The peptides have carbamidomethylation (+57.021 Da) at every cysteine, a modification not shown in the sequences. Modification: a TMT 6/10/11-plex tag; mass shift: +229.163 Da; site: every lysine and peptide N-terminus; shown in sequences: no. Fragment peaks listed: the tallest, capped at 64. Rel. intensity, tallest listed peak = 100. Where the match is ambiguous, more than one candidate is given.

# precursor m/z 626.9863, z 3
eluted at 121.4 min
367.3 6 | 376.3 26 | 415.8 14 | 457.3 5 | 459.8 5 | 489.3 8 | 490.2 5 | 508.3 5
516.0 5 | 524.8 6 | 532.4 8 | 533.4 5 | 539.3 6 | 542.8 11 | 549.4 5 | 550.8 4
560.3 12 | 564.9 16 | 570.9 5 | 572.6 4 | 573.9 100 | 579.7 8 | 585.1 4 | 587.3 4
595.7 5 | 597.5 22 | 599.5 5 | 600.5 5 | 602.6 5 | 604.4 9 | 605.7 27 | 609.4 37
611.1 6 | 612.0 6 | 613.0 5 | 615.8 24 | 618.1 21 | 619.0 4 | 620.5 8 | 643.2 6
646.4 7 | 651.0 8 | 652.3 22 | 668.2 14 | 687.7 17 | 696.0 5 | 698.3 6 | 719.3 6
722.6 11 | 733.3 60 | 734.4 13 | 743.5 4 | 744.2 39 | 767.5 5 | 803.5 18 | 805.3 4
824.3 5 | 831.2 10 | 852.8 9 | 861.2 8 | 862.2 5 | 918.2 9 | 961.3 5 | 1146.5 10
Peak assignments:
y4	508.3
y5 +C	668.2
y6 +Y	831.2
y7 +S	918.2
y7(2+)	459.8
y9 +PM	1146.5
y9(2+)	573.9
b2 +QV	457.3
b4 +YL	733.3
b6 +PM	961.3
b11(2+)	803.5
b12(2+) +V	852.8
y9-H2O(2+)	564.9
b5(2+) or y6(2+)	415.8
b4 isotope	734.4
ID: QVYLPMSYCYAVR
Assignment confidence: almost certain
Modified residues: only the fixed ones; Monoisotopic mass: 1877.9371 Da; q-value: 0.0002; From protein: Lanosterol synthase (LSS, P48449); Position in protein: 235-247; Observed mass: 1877.937 Da

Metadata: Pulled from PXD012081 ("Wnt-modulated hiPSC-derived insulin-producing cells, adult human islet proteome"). Taxonomy: Homo sapiens. The sample: run type: fraction series; material: hiPSC-derived pancreatic endocrine cells and adult pancreatic islets (mixed in TMT pool); extract: basic pH reversed-phase peptide fraction. Enzyme: trypsin. For these measurements the instrument was Orbitrap Fusion and fragmentation was done by CID. Expect fragment mass errors of up to 0.5 m/z.